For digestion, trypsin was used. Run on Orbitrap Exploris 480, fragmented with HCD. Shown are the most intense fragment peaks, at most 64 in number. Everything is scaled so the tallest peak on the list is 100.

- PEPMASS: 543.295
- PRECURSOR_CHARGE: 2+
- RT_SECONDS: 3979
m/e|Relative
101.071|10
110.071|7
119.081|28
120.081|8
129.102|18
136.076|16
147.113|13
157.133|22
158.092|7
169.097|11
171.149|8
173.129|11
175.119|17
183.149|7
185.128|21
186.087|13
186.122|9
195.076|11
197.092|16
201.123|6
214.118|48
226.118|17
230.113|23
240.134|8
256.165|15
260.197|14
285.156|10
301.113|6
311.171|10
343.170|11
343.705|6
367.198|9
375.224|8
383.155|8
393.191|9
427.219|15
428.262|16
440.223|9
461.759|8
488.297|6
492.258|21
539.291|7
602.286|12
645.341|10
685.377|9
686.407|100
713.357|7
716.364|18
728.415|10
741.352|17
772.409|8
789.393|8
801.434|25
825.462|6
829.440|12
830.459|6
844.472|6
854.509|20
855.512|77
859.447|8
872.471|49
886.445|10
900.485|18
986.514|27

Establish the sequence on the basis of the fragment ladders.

Neutral precursor mass: 1084.575 Da, from m/z 543.295 at charge 2+.

We read the y series from the C-terminus, starting from water plus a proton (19.018):
y1 147.113: +128.095 = K
y2 260.197: +113.084 = L/I
y3 375.224: +115.027 = D
y? 686.407: +311.183 = an unread stretch
y? 801.434: +115.027 = D
y? 872.471: +71.037 = A
y? 986.514: +114.043 = N
Intact peptide (MH+) less the final y ion: 99.07 = V

The b ions, taken from the N-terminus, build up from a proton (1.007):
b2 214.118: +213.111 = maybe G + R, or N + V; order not shown
b3 285.156: +71.038 = A

These steps get as far as VNAD[gap 311.183]DLK, leaving the gaps open. Each L may be isoleucine.

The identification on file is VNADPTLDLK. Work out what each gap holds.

- PTL: calculated 311.185, observed 311.183
Peptide mass: 1084.576 Da (calculated).

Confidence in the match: firm, 99%
Marked peaks:
mz,ion
147.113,y1
260.197,y2
375.224,y3
686.407,y6
343.705,y6²⁺
801.434,y7
872.471,y8
986.514,y9
214.118,b2
285.156,b3
129.102,y1-H2O
197.092,b2-NH3
383.155,b4-NH3
186.122,a2
301.113,NAD internal
427.219,DPTL internal